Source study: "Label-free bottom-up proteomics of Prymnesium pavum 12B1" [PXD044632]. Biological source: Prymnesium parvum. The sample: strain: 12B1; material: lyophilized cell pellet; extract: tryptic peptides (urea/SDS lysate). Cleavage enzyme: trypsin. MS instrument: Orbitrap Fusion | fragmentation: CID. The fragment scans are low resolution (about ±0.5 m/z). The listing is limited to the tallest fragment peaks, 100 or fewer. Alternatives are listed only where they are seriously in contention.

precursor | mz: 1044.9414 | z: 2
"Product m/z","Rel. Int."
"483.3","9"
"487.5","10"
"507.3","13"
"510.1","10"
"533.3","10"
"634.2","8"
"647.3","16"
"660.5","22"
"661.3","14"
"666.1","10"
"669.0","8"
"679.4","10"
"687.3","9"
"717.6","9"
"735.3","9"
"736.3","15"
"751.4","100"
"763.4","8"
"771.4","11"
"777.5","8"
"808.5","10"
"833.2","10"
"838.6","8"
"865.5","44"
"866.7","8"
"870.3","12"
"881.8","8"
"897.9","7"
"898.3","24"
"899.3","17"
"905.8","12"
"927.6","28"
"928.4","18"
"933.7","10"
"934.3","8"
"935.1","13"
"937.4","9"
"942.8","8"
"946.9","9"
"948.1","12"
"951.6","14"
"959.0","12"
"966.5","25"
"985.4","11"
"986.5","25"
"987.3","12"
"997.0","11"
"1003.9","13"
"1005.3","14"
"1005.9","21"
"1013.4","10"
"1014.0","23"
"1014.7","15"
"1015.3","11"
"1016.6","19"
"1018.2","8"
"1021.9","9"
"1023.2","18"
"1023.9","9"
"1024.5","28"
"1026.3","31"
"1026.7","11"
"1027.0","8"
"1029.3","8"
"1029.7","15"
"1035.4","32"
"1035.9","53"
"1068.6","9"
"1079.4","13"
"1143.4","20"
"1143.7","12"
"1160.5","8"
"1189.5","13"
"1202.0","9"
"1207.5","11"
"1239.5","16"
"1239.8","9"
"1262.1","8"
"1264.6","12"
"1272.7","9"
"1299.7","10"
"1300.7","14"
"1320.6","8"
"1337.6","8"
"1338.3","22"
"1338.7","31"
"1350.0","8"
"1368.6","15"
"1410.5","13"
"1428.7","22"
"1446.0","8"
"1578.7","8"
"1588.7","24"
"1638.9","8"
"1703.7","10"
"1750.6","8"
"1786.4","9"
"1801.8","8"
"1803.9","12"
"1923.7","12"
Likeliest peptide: QWADYGEC[Carbamidomethyl]ITNPNFM[Oxidation]AR (confident, 99%)
Mods: carbamidomethylation on C8 and oxidation on M15 | Formula: C90H129N25O29S2 | Monoisotopic mass: 2087.8829 Da | Precursor mass error: -7.0 ppm | Intensity explained: 26% | Cleavages seen: 8 of 16 | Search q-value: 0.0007 | Observed mass: 2087.868 Da | Residues whose order the peaks leave open: Q1-A3, Y5-G6, P12-R17
Fragment annotation: b4-18 = 483.3 | b5-17 = 647.3 | y6 = 751.4 | b7-17 = 833.2 | y7 = 865.5 | y8 = 966.5 | precursor-18^2+ = 1035.9 | y9 = 1079.4 | b10-17 = 1207.5 | y10 = 1239.5 | b11-18 = 1320.6 | b11 = 1338.7 | y11 = 1368.6 | y13 = 1588.7 | y14 = 1703.7